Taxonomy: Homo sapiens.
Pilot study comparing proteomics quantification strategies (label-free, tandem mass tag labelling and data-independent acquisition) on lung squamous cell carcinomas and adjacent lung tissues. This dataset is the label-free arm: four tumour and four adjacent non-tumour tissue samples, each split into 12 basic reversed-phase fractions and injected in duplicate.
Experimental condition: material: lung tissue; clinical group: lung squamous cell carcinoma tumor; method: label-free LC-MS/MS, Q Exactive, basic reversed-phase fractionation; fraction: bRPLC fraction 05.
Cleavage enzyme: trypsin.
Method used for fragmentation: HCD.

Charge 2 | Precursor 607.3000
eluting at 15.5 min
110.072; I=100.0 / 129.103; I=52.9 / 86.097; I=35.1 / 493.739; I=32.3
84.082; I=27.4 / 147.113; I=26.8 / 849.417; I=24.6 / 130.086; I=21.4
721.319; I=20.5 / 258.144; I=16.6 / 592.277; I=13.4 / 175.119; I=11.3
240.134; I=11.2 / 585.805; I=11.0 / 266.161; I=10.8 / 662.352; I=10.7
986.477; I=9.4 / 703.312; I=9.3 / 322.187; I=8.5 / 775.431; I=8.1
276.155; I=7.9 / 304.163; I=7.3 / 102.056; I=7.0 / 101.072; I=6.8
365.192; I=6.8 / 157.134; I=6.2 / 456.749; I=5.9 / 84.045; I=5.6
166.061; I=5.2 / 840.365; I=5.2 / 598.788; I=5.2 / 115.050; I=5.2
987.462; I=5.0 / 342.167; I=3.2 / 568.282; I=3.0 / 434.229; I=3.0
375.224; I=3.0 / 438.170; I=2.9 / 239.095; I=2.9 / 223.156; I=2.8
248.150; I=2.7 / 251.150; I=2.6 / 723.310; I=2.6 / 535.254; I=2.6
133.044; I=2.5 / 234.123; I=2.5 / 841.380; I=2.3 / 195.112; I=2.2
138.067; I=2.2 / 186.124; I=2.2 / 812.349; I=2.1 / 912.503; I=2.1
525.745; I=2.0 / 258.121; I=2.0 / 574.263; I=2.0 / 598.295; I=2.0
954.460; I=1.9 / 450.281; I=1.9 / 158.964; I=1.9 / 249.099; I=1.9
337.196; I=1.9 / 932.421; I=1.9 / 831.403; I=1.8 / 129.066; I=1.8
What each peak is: 110.07 = immonium H; 129.10 = y(1)-H2O; 86.10 = immonium L/I; 493.74 = y(8)^2; 84.08 = immonium K-NH3; 147.11 = y(1); 849.42 = y(7); 130.09 = y(1)-NH3; 721.32 = y(6); 258.14 = y(2)-H2O; 592.28 = y(5); 266.16 = int. HK; 986.48 = y(8); 703.31 = y(6)-H2O; 276.16 = y(2); 102.06 = immonium E; 365.19 = b(3); 84.05 = immonium E-H2O; 598.79 = prec-NH3^2; 115.05 = b(1); 375.22 = y(3); 223.16 = int. IH-CO; 251.15 = int. IH; 535.25 = y(4); 133.04 = immonium C(cam); 574.26 = y(5)-H2O; 598.30 = prec-H2O^2; 337.20 = a(3); 831.40 = y(7)-H2O
Candidates, best first:
  [Carbamyl]-AIHKEGC[Carbamidomethyl]VEK, good
Calculated mass: 1212.5921 Da | Explained intensity: 75% | Species: Homo sapiens | Observed mass: 1212.585 Da | Stretches of unproven order: none